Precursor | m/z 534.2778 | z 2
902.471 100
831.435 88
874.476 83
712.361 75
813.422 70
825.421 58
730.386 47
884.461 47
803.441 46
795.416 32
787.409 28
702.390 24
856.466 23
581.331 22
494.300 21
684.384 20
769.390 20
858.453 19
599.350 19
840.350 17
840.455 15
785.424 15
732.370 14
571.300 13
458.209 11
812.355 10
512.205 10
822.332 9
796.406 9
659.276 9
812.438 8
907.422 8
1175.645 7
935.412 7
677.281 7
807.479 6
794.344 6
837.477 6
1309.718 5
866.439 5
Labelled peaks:
- 825.421: y(7)
- 599.350: b(5)
- 730.386: b(6) +M
- 831.435: b(7) +T
- 902.471: b(8) +A
- 494.300: b(4)-H2O
- 581.331: b(5)-H2O
- 813.422: b(7)-H2O
- 884.461: b(8)-H2O
- 702.390: a(6)
- 803.441: a(7)
- 874.476: a(8)
Proposed peptide: ELIRSMTAF
Estimated probability: 99%
Mods: none; Molecular formula: C47H78N12O14S; Theoretical neutral mass: 1066.5481 Da; Backbone bonds with an ion: 5 of 8; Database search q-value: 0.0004; Protein match: Protein CMSS1 (CMSS1, Q9BQ75); Protein positions: 170-178

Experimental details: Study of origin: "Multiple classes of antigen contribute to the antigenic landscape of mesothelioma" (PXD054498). The sample originates from Homo sapiens. Sample conditions: material: pleural effusion cells; clinical group: epithelioid malignant pleural mesothelioma; extract: HLA class I peptides (W6/32 immunoprecipitation). Enzyme field: none; sample not digested. Instrument of acquisition: Bruker Daltonics timsTOF series.